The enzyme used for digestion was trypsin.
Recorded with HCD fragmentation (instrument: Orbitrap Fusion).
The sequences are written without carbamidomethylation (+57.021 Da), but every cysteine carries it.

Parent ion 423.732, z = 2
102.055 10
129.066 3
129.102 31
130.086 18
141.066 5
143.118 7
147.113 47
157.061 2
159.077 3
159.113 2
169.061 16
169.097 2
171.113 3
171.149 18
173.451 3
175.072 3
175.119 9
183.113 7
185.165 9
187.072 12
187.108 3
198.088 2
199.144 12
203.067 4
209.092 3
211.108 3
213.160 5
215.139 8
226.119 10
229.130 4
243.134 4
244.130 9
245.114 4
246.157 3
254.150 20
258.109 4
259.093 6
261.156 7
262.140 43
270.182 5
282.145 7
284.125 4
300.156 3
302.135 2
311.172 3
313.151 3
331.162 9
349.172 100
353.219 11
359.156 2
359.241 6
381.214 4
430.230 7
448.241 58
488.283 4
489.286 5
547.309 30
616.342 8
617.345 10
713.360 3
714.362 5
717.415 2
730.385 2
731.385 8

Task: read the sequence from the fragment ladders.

The precursor is at m/z 423.732, its charge is 2+, and its neutral mass is 845.449 Da.

y ladder, read from the C-terminal end, beginning with water plus a proton (19.018):
y1 147.113: +128.095 = K
y2 262.140: +115.027 = D
y3 349.172: +87.032 = S
y4 448.241: +99.069 = V
y5 547.309: +99.068 = V
y7 717.415: +170.106 = perhaps A + V, or G + L/I (order unknown)
Step from the final y ion to the whole peptide (MH+): 129.04 = E

b series, read from the N-terminus, starting from a proton (1.007):
b 187.072: +186.065 = perhaps W, or A + D, or E + G (order unknown)
b 300.156: +113.084 = L/I

Between the cleavages of b 187.072 and y 717.415, by the precursor mass: 57.02 = G

Matched peptide: EGIVVSDK. Calculated mass: 845.449 Da. Note that the steps do not separate L from I.

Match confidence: 99%
Assignments:
| m/z | ion |
|---|---|
| 147.113 | y1 |
| 262.140 | y2 |
| 349.172 | y3 |
| 448.241 | y4 |
| 547.309 | y5 |
| 717.415 | y7 |
| 187.072 | b2 |
| 300.156 | b3 |
| 129.102 | y1-18 |
| 130.086 | y1-17 |
| 244.130 | y2-18 |
| 245.114 | y2-17 |
| 331.162 | y3-18 |
| 430.230 | y4-18 |
| 169.061 | b2-18 |
| 282.145 | b3-18 |
| 381.214 | b4-18 |
| 102.055 | a1 |
| 159.077 | a2 |
| 143.118 | internal GI-28 |
| 159.113 | internal VS-28 |
| 169.097 | internal VS-18 |
| 171.113 | internal GI |
| 171.149 | internal VV-28 |
| 175.072 | internal SD-28 |
| 185.165 | internal IV-28 |
| 187.108 | internal VS |
| 199.144 | internal VV |
| 203.067 | internal SD |
| 213.160 | internal IV |
| 270.182 | internal GIV |
| 284.125 | internal VSD-18 |
| 302.135 | internal VSD |
Likely interfering peptide: LNGAEIAR, charge 2, m/z 422.24; its peaks: y1 175.119, y2 246.157, y3 359.241, y4 488.283, y6 616.342, y7 730.385